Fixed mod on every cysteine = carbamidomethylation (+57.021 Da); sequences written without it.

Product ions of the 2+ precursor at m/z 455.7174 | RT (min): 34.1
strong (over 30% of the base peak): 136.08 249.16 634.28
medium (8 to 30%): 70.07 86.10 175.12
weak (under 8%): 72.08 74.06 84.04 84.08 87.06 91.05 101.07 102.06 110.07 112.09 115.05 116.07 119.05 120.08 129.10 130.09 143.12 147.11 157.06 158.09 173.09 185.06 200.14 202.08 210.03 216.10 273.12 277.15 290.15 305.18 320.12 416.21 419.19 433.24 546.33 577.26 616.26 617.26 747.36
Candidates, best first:
- YLGGTEDR (0.99)
Monoisotopic mass: 909.4192 Da
Mass error: +1.1 ppm
Explained intensity: 79%
Precursor neutral mass: 909.420 Da
Labelled peaks: 175.12 (y1) | 290.15 (y2) | 419.19 (y3) | 577.26 (y5) | 634.28 (y6) | 747.36 (y7) | 277.15 (b2) | 158.09 (y1-NH3) | 273.12 (y2-NH3) | 616.26 (y6-H2O) | 249.16 (a2) | 87.06 (int. GG-CO) | 115.05 (int. GG) | 216.10 (int. GGT) | 74.06 (Imm-T) | 84.04 (Imm-E-H2O) | 86.10 (Imm-L/I) | 102.06 (Imm-E) | 112.09 (Imm-R-NH3) | 136.08 (Imm-Y)

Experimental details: Biological source: Danio rerio. Protease used: trypsin. Spectrometer: Q Exactive.